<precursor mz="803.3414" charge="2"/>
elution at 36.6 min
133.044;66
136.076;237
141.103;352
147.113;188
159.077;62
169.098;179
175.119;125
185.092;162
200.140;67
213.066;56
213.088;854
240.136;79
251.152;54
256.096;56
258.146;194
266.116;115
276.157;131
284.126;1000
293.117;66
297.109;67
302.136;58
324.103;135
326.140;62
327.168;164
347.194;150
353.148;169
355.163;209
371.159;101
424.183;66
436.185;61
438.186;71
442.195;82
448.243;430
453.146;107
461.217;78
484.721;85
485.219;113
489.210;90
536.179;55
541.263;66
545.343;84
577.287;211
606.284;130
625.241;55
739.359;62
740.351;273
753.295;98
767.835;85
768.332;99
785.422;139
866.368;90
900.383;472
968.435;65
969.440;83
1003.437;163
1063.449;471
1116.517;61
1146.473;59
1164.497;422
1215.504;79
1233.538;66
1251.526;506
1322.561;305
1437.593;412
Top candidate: APDASTYC[Carbamidomethyl]YETAEK (0.99)
Error: +1.1 ppm | Share of listed intensity explained: 75% | Cleavages seen: 12 of 13 | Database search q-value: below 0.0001 | From protein: Microtubule-associated protein 1B isoform X1 (MAP1B, A0A6J2E0P3) | Residues: 2036-2049 | Measured neutral mass: 1604.668 Da
Labelled peaks: b3 = 284.126, PD internal = 213.088, y10 = 1251.526, y7 = 900.383, y8 = 1063.449, y4 = 448.243, y9 = 1164.497, y12 = 1437.593, a2 = 141.103, y11 = 1322.561, y6 = 740.351, Y immonium = 136.076, y5 = 577.287, b4 = 355.163, y2-H2O = 258.146, y1 = 147.113, b2 = 169.098, a4 = 327.168, PD-CO internal = 185.092, y3 = 347.194, YC[Carbamidomethyl] internal = 324.103, y2 = 276.157, b3-H2O = 266.116, C[Carbamidomethyl]YE internal = 453.146, PDAS internal = 371.159, b5 = 442.195, YE internal = 293.117, C(cam) immonium = 133.044, b5-H2O = 424.183, AS internal = 159.077, ETA internal = 302.136

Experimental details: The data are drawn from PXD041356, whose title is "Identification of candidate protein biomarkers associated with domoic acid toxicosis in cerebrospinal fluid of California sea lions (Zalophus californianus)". The origin of the sample is Zalophus californianus. Recorded for this sample: material: cerebrospinal fluid; setting: stranded animals in rehabilitation, collected post-mortem. Enzymatic digestion was performed using trypsin. Instrument used: Orbitrap Fusion Lumos.